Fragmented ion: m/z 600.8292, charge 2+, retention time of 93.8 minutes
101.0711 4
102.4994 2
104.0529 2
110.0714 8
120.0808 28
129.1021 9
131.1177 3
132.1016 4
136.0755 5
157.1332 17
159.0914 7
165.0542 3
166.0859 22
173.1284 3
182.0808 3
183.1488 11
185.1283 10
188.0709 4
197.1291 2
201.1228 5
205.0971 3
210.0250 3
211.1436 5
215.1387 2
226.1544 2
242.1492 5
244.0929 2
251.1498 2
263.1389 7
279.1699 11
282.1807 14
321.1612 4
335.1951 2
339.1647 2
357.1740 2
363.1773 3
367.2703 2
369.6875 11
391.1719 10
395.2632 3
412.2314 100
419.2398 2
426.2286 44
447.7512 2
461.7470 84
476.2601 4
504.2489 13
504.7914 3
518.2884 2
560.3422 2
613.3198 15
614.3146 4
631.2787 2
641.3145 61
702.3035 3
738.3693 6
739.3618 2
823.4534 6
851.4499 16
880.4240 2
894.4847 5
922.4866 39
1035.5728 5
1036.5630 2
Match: [Gln->pyro-Glu]-QAAHLHPIAIF [99%]
PTMs: cyclisation to pyroglutamate on the N-terminus | Chemical formula: C58H85N15O13 | Precursor mass error: -1.1 ppm | Intensity explained: 66% | Bonds covered: 6 of 10 | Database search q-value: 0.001 | Protein match: Disks large homolog 4 (DLG4, P78352) | Position in protein: 639-649 | Protein's organism: Homo sapiens | Neutral mass: 1199.644 Da
Peak annotations:
101.0711  Imm-Q
110.0714  Imm-H
120.0808  Imm-F
157.1332  internal IA-CO
166.0859  y1
183.1488  internal PI-CO
185.1283  internal IA
211.1436  internal PI
251.1498  internal HL
279.1699  y2
282.1807  internal PIA
321.1612  b6++
363.1773  a4
369.6875  b7++
391.1719  b4
395.2632  internal PIAI
419.2398  internal HPIA
426.2286  b8++
461.7470  b9++
518.2884  b10++
560.3422  y5
613.3198  a6
641.3145  b6
738.3693  b7
823.4534  a8
851.4499  b8
922.4866  b9
1035.5728  b10

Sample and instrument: Sample source (organism): Homo sapiens. Conditions of this sample: material: prefrontal cortex, sarkosyl-insoluble filament extract; clinical group: FTLD-TDP type C; extract: sarkosyl-insoluble, chymotrypsin digest; fraction: 2. The proteins were cleaved with chymotrypsin. The instrument was Q Exactive Plus, and the fragmentation method was HCD.